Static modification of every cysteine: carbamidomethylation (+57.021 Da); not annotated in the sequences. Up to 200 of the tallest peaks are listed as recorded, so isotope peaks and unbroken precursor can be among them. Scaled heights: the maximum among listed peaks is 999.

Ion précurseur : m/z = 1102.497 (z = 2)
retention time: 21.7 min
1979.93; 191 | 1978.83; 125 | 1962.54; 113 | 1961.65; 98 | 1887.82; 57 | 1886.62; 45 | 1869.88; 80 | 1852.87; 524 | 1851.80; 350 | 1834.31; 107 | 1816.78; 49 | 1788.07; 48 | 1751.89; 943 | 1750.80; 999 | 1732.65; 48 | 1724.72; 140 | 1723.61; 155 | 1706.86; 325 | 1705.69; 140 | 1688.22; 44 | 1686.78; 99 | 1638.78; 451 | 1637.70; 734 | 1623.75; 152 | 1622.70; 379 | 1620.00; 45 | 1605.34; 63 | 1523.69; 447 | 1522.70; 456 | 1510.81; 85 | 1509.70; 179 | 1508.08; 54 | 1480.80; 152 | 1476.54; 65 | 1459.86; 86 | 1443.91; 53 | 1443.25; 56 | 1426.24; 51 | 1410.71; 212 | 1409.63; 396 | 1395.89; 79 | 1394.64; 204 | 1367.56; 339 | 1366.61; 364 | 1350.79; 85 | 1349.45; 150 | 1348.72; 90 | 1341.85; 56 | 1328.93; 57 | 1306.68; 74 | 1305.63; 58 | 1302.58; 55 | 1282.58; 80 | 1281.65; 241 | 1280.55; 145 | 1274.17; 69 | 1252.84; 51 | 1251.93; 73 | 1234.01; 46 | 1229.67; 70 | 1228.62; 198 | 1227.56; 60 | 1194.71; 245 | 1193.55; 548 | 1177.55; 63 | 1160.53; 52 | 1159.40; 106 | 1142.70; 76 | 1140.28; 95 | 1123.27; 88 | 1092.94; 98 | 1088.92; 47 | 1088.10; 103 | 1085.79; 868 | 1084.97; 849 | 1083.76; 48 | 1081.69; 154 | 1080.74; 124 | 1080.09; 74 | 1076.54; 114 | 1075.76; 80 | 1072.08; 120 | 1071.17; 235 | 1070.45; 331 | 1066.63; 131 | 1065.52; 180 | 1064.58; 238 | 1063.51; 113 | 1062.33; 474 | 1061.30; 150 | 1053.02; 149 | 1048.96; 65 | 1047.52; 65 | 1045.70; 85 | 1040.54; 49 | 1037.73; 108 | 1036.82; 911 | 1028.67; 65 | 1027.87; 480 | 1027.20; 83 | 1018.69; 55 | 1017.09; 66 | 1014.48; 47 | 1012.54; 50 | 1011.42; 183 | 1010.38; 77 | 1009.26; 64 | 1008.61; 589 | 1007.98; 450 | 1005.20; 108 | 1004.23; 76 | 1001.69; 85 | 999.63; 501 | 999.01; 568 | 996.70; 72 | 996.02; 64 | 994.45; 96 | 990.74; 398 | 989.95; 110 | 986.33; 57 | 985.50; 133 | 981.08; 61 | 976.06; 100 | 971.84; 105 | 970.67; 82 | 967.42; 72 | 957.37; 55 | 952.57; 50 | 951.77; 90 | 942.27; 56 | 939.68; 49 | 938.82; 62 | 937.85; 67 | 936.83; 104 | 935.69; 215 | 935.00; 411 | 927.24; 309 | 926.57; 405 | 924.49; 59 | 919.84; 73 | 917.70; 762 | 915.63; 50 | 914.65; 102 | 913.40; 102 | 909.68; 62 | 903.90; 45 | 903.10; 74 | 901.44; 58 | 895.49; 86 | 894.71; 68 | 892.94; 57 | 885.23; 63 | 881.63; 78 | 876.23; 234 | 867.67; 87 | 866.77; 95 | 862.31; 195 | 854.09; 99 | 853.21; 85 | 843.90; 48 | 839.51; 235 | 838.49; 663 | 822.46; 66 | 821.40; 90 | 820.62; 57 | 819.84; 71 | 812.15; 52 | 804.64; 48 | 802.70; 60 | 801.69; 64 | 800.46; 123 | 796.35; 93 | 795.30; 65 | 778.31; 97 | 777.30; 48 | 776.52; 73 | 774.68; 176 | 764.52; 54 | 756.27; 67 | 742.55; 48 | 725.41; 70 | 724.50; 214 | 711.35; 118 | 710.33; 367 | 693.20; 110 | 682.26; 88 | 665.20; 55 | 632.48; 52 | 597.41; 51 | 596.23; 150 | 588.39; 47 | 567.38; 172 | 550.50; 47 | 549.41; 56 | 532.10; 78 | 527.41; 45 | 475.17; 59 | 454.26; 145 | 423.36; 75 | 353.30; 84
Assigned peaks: 353.30 y3, 454.26 y4, 567.38 y5, 682.26 y6, 724.50 b6, 725.41 b6 13C, 795.30 y7, 821.40 b7-NH3, 838.49 b7, 839.51 b7 13C, 924.49 y8, 926.57 b16(2+), 994.45 y9-NH3, 1007.98 b17(2+), 1011.42 y9, 1012.54 y9 13C, 1047.52 b9-NH3, 1064.58 b9, 1065.52 b9 13C, 1193.55 b10, 1194.71 b10 13C, 1280.55 b11, 1366.61 y12, 1367.56 y12 13C, 1409.63 b12, 1410.71 b12 13C, 1522.70 b13, 1523.69 b13 13C, 1637.70 b14, 1638.78 b14 13C, 1750.80 b15, 1751.89 b15 13C, 1851.80 b16, 1978.83 y17
Peptide: KPGM(+15.99)FFNPEESELDLTYGN (0.95)
Modifications: oxidation on M4
Formula: C98H142N22O34S
Theoretical neutral mass: 2202.9780 Da
Intensity explained: 32%
Backbone bonds with an ion: 12 of 18
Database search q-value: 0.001
Protein: Glucose-6-phosphate 1-dehydrogenase (G6PD, P11413)
Organism: Homo sapiens
Observed mass: 2202.979 Da
Specificity: one end was not made by the enzyme
Residues the ladder does not order: K1-P2, G3-F6, P8-E9, G18-N19

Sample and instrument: The specimen is from Homo sapiens. Experimental condition: strain: HEK293T; material: Flag-immunopurified G6PD from cells; genotype: G6PD site-specific acetyl-lysine K386; extract: in-gel trypsin digest of G6PD band. The digestion used trypsin. The mass spectrometer used was LTQ Orbitrap, with CID as the fragmentation method. MS2 resolution: low (0.5 m/z tolerance).